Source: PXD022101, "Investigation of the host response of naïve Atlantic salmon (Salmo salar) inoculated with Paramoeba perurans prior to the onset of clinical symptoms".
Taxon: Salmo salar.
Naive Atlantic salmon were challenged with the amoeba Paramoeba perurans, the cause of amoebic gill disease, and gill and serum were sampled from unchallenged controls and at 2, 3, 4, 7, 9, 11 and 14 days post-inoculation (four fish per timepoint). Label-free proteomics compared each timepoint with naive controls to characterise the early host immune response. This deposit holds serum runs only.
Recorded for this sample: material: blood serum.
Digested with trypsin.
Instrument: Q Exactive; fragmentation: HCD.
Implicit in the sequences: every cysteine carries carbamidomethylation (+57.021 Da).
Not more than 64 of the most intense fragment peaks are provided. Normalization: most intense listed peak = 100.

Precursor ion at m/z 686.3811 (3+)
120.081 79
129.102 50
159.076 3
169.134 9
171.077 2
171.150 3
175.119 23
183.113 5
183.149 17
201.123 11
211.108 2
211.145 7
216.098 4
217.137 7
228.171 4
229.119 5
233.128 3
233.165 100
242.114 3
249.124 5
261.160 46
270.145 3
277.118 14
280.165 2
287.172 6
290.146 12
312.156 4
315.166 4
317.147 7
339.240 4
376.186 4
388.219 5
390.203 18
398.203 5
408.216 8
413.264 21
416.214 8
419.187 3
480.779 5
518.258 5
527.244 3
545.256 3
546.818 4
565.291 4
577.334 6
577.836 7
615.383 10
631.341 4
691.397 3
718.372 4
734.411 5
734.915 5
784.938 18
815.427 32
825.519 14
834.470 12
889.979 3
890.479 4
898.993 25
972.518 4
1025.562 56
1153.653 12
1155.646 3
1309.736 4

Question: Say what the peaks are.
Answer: y1 +R 175.119; y2 +D 290.146; y3 +E 419.187; y4 +V 518.258; y5 +L 631.341; y6 +S 718.372; y7 +P 815.427; y7++ 408.216; y9 +PI 1025.562; y10 +K 1153.653; y10++ 577.334; y12 +GV 1309.736; y14++ +SA 734.411; y15++ +T 784.938; y16++ +V 834.470; y17++ +E 898.993; y18++ +F 972.518; b2 +LF 261.160; b3 +E 390.203; y17-H2O++ 889.979; y17-NH3++ 890.479; a2 233.165; int SA 159.076; int VT-H2O 183.113; int PI-CO 183.149; int VT 201.123; int EV-H2O 211.108; int PI 211.145; int SAG 216.098; int VK 228.171; int EV 229.119; int FE-CO 249.124; int FE 277.118; int SAGV 315.166; int TSAG 317.147; int KPI 339.240; int FEV 376.186; F immonium 120.081; y10++ isotope 577.836; y14++ isotope 734.915

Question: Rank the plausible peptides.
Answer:
1. LFEVTSAGVKPIPSLVEDR, 99%

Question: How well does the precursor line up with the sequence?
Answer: Calculation gives m/z 686.3808, hence an error of +0.5 ppm.

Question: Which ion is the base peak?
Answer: m/z 233.165 is labelled a2, which refers to the first 2 residues (LF), charge 1+, minus CO.

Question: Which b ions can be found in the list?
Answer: b2 and b3.

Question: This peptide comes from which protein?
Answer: Apolipoprotein B-100 (LOC123723740, A0A1S3M8S7), residues 916 to 934 (other genes whose proteins hold it: 1).